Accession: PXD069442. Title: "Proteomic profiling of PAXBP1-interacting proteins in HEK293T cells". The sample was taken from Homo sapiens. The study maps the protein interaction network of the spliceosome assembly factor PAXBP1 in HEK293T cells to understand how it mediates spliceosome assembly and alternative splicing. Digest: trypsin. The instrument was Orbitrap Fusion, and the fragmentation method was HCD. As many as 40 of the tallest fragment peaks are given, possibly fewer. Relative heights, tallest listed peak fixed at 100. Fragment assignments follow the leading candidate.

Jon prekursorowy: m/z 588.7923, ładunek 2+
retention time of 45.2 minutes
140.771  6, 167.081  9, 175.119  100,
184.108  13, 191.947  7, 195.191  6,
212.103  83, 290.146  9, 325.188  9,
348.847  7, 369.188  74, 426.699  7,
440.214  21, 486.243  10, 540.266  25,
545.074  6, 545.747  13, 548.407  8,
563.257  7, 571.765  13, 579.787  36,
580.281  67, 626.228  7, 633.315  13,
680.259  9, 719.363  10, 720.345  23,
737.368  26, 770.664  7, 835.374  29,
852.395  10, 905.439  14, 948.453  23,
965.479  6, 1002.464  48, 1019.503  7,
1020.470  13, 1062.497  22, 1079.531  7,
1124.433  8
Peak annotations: y1 175.119, y2 290.146, y6 737.368, y6++ 369.188, y7 852.395, y7++ 426.699, y8 965.479, y9 1079.531, y9++ 540.266, b2 212.103, b3 325.188, b4 440.214, b9 1002.464, y4-NH3 486.243, y5-NH3 633.315, y6-H2O 719.363, y6-NH3 720.345, y7-NH3 835.374, y8-NH3 948.453, y9-NH3 1062.497, a2 184.108, prec-H2O++ 579.787, prec-NH3++ 580.281
Call: PNLDSFGRDR [very high, 99%]
Mods: none
Mass error: +1.5 ppm
Bond coverage: 6 of 9
Measured neutral mass: 1175.570 Da
Order not shown by the fragments: S5-R8